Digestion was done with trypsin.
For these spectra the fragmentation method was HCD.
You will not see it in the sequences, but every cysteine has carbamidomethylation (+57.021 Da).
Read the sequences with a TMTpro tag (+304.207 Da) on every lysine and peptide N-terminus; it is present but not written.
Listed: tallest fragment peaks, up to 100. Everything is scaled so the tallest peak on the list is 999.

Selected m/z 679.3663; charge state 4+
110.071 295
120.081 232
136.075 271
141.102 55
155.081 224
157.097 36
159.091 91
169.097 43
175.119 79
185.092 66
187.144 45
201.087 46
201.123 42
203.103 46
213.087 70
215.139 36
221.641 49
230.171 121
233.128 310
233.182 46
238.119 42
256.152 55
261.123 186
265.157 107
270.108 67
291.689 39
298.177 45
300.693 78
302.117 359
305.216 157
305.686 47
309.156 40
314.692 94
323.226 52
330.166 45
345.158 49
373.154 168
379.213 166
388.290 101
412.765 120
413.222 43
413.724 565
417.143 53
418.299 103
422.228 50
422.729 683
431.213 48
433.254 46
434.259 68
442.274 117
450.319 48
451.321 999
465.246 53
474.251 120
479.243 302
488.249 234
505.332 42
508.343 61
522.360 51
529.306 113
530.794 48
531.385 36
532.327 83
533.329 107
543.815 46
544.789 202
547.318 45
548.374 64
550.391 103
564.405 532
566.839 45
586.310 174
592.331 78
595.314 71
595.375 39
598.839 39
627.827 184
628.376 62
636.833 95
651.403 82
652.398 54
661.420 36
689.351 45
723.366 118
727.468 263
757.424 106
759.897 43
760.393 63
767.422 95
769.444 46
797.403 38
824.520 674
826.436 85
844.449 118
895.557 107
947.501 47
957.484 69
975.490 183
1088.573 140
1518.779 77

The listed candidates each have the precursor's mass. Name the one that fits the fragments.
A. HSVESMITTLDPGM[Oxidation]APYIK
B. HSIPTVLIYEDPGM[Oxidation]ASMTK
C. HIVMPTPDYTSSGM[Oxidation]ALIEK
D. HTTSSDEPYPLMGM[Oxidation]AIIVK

Answer: A
Ion types: b and y; matched: 24 for A, 5 for B, 4 for C and 4 for D.

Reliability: almost certain, 98%
Explained peaks:
mz,ion
110.07,Imm-H
136.08,Imm-Y
141.10,internal AP-CO
155.08,internal PG
169.10,internal AP
185.09,internal DP-CO
187.14,internal IT-CO
203.10,internal TT
213.09,internal DP
215.14,internal IT
221.64,b1++
233.13,internal PY-CO
256.15,b2-H2O++
261.12,internal PY
265.16,b2++
270.11,internal DPG
302.12,internal PGM[Oxidation]
305.22,cleaved tag
305.69,b3-H2O++
314.69,b3++
330.17,internal TLD
373.15,internal PGM[Oxidation]A
379.21,b4++
412.77,y4++
413.72,b5-H2O++
417.14,internal DPGM[Oxidation]
422.73,b5++
431.21,internal TTLD
442.27,b1
451.32,y1
479.24,b6-H2O++
488.25,b6++
529.31,b2
544.79,b7++
564.41,y2
566.84,y8-CH4SO++
586.31,b8-H2O++
595.31,b8++
598.84,y8++
628.38,b3
636.83,b9-H2O++
727.47,y3
757.42,b4
759.90,b11++
760.39,b11++ 13C
824.52,y4
826.44,b5-H2O
844.45,b5
895.56,y5
947.50,a6
957.48,b6-H2O
975.49,b6
1088.57,b7
1518.78,b11